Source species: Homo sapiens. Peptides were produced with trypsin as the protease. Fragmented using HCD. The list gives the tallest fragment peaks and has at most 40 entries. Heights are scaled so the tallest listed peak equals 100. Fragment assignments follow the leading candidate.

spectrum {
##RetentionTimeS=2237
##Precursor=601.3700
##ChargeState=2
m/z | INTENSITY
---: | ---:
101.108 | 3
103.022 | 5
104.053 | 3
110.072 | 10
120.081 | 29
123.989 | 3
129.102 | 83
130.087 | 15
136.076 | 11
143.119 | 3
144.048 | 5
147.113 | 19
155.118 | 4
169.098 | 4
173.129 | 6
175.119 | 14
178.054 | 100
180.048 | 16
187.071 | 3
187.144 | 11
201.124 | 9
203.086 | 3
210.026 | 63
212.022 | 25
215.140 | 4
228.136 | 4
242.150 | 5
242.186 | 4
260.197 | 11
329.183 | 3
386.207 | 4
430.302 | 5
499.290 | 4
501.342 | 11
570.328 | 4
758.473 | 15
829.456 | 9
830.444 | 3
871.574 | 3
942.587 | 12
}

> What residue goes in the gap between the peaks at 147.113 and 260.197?
A gap of 113.084 fits leucine or isoleucine (L/I), residue mass 113.084.

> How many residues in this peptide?
12 residues in total.

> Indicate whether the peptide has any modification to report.
Nope.

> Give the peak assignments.
101.108 a1; 104.053 M immonium; 129.102 y1-H2O; 130.087 y1-NH3; 147.113 y1; 242.186 y2-H2O; 260.197 y2; 430.302 y4; 501.342 y5; 758.473 y8; 829.456 b9; 871.574 y9; 942.587 y10

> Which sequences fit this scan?
- KMAISAVAGILK (high)

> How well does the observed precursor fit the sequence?
m/z (calc) = 601.3705; error = -0.8 ppm.

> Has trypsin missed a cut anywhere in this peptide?
1; cleavage was missed after K1.

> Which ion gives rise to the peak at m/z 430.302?
The peak at m/z 430.302 comes from y4, that is, the last 4 residues (GILK), charge 1+.

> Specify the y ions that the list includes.
y1, y2, y4, y5, y8, y9 and y10.